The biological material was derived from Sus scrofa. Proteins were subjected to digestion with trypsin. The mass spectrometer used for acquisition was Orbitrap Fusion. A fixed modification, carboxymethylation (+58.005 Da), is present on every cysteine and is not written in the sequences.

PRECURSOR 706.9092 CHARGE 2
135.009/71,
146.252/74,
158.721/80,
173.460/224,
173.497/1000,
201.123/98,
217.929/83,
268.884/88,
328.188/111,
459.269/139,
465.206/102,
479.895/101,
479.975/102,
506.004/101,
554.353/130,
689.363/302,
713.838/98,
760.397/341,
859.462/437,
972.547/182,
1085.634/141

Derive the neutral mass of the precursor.
Subtract 1.00728 from the m/z and multiply the result by 2: 1411.804 Da.

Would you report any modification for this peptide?
Nope.

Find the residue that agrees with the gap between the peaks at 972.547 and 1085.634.
Gap: 113.087 | Match: leucine or isoleucine (L/I) | Residue mass: 113.084

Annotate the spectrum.
459.269 (y4) | 689.363 (y6 +TE) | 760.397 (y7 +A) | 859.462 (y8 +V) | 972.547 (y9 +L) | 1085.634 (y10 +L) | 328.188 (b3 +EVV) | 554.353 (b5 +LL) | 201.123 (a2)

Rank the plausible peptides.
EVVLLVATEGQVR (0.99)

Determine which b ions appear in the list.
b3 and b5.